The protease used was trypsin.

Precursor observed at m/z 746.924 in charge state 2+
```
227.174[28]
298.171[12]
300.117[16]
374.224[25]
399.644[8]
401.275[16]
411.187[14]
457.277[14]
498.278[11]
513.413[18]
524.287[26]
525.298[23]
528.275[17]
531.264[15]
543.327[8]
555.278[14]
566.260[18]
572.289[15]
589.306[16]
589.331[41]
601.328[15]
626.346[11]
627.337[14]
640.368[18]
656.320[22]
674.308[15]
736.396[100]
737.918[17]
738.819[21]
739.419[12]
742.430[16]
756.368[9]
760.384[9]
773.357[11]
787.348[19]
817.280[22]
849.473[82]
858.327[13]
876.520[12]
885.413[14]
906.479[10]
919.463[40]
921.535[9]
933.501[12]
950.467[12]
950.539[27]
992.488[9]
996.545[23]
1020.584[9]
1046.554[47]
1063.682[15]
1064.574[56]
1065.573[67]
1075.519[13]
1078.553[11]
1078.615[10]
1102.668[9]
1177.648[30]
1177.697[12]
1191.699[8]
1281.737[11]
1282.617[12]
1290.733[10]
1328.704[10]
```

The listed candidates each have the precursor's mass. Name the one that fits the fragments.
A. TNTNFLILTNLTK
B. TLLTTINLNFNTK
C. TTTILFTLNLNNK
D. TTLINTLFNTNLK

Final answer: D, TTLINTLFNTNLK. b and y ions that find a matching peak: 0 for A, 2 for B, 1 for C and 7 for D.

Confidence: 0.99
Peak annotations:
589.331  y5
736.396  y6
849.473  y7
950.539  y8
1064.574  y9
1177.648  y10
1290.733  y11
457.277  y4-H2O
933.501  y8-NH3
1046.554  y9-H2O
524.287  y9-NH3++
298.171  b3-H2O
525.298  b5-H2O
626.346  b6-H2O
627.337  b6-NH3
1328.704  b12-H2O
737.918  parent-H2O++
227.174  int LI
1065.573  y9 13C